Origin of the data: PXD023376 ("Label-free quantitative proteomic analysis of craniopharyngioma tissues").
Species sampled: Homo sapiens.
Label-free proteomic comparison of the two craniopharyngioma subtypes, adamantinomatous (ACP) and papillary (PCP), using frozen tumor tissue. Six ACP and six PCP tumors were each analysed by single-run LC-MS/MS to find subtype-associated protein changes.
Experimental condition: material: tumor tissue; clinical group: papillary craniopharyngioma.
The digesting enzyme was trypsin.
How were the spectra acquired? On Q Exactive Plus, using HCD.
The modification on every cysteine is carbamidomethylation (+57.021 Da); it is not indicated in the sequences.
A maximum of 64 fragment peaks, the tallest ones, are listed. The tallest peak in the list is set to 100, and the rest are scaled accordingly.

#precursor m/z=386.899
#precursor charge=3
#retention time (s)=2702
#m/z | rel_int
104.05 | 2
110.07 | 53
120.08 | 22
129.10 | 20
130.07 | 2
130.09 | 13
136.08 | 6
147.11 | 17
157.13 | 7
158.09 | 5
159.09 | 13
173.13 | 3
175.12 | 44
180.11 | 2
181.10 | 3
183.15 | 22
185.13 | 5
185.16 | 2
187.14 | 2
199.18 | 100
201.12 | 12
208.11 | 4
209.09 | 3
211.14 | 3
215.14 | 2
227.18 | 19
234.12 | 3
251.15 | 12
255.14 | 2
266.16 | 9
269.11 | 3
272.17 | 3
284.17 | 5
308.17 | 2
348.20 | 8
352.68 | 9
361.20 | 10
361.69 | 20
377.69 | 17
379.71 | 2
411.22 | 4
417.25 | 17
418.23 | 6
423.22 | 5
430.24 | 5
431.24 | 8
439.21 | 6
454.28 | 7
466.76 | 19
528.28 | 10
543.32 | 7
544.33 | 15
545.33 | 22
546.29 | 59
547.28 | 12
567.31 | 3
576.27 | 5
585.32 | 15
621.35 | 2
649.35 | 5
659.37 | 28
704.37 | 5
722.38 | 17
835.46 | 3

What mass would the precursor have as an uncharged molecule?
Computed: 1157.675 Da. Method: (m/z − 1.00728) × 3.

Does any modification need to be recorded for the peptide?
No, there is none to report.

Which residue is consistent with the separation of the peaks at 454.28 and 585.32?
The two peaks differ by 131.04; this matches methionine (M), residue mass 131.04.

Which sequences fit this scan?
LLPLHMGLHK 99%

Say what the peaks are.
104.05 M immonium, 110.07 H immonium, 129.10 y1-H2O, 130.09 y1-NH3, 147.11 y1, 199.18 a2, 227.18 b2, 266.16 y2-H2O, 284.17 y2, 308.17 int. GLH, 348.20 int. PLH, 361.69 y6^2, 418.23 y7^2, 439.21 int. LHMG, 454.28 y4, 466.76 y8^2, 585.32 y5, 649.35 int. PLHMGL, 722.38 y6, 835.46 y7